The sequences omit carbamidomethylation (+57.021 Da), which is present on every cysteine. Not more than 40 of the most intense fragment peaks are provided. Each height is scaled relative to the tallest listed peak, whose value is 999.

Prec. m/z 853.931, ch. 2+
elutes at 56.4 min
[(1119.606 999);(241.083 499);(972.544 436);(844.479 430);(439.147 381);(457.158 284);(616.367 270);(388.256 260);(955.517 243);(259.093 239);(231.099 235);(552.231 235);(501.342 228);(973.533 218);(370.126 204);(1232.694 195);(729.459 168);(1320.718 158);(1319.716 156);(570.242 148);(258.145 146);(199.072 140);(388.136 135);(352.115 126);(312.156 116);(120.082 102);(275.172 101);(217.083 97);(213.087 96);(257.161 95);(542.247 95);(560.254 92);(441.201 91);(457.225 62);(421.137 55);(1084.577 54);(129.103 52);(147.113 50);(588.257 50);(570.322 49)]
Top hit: EEESLFQDIDLLQK
How sure: confident, 99%
Modifications: none | Elemental formula: C75H119N17O28 | Theoretical neutral mass: 1705.8410 Da | Explained intensity: 80%
Peaks accounted for:
1119.606 y9+
241.083 b2-H2O+
972.544 y8+
844.479 y7+
457.158 b4-H2O+
616.367 y5+
388.256 y3+
955.517 y8-NH3+
259.093 b2+
231.099 a2+
501.342 y4+
370.126 b3-H2O+
1232.694 y10+
729.459 y6+
1320.718 y11+ isotope
1319.716 y11+
570.242 b5-H2O+
258.145 y2-NH3+
199.072 int(ES-H2O)
388.136 b3+
120.082 imm F
275.172 y2+
217.083 int(ES)
257.161 y2-H2O+
560.254 a5+
129.103 y1-H2O+
147.113 y1+
588.257 b5+

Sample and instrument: Species: Homo sapiens. The peptide ions were fragmented by HCD.